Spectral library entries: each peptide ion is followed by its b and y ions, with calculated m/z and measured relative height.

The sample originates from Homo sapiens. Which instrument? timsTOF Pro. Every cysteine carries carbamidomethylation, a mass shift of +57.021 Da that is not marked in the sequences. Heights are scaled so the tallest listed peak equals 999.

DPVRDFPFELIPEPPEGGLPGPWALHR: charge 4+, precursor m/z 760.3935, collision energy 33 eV
390.219	710	y6^2
414.206	656	b7^2
425.262	463	y3
467.256	626	y8^2
468.257	656	b4
496.299	488	y4
552.261	987	b9^2
580.820	704	y11^2
583.283	54	b5
608.803	728	b10^2
645.341	764	y12^2
665.346	541	b11^2
693.867	704	y13^2
730.352	439	b6
742.394	710	y14^2
806.915	614	y15^2
836.453	415	y7
855.442	999	y16^2
933.505	692	y8
1103.516	439	b9
1216.600	536	b10
1329.684	265	b11
1555.779	512	b13

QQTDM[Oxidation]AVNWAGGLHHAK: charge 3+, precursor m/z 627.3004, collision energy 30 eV
355.209	999	y3
358.172	520	b3
395.720	516	y8^2
473.199	380	b4
488.759	333	y9^2
492.268	596	y4
545.781	206	y10^2
595.315	605	y11^2
620.234	305	b5
630.833	605	y12^2
662.373	361	y6
691.272	328	b6
704.351	310	y13^2
719.395	483	y7
761.865	469	y14^2
790.340	291	b7
790.432	760	y8
812.388	474	y15^2
904.383	235	b8
976.511	267	y9
1090.554	113	y10
1218.521	267	b11
1260.660	160	y12

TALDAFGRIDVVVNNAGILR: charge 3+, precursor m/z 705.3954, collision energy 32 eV
428.754	647	y8^2
458.309	999	y4
529.346	422	y5
530.775	619	b10^2
757.432	127	y7
832.431	328	b8
856.500	117	y8
857.492	305	y16^2
945.515	235	b9
955.568	258	y9
971.547	520	y18^2

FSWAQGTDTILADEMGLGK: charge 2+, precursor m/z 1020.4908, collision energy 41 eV
374.240	503	y4
421.187	816	b3
492.224	999	b4
505.280	572	y5
620.283	595	b5
634.323	770	y6
677.304	625	b6
749.350	465	y7
820.387	480	y8
933.471	679	y9
1046.555	259	y10
1107.510	610	b10
1147.603	183	y11